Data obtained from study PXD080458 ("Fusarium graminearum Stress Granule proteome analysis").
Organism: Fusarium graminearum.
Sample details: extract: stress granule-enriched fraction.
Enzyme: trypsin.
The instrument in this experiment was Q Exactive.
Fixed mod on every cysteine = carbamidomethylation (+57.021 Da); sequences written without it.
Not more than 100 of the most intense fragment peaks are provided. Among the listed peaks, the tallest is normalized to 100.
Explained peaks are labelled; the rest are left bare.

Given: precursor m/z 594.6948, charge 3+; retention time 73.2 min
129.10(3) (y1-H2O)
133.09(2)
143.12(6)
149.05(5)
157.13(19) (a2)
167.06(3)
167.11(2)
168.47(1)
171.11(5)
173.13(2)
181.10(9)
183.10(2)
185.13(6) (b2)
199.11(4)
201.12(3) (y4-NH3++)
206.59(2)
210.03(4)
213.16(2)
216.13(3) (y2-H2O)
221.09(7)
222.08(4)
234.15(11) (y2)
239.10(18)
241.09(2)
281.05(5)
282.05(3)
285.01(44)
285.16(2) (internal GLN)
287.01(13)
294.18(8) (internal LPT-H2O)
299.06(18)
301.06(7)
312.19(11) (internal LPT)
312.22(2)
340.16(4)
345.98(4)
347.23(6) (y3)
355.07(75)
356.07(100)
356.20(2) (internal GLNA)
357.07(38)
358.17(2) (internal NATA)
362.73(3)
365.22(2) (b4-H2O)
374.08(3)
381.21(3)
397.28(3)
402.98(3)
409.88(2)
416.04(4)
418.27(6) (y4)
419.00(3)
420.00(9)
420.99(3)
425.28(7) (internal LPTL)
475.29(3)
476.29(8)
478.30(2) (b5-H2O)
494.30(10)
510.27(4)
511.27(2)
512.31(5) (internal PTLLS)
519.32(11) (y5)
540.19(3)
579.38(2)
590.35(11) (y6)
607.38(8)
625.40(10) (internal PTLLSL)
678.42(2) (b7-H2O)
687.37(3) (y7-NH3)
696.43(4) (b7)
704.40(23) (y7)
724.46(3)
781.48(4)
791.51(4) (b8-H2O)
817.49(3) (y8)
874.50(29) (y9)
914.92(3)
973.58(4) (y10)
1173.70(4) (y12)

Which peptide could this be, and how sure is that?
1) ALPTLLSLVGLNATAISK (near certain)

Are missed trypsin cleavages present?
It has none.

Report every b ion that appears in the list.
b2 and b7.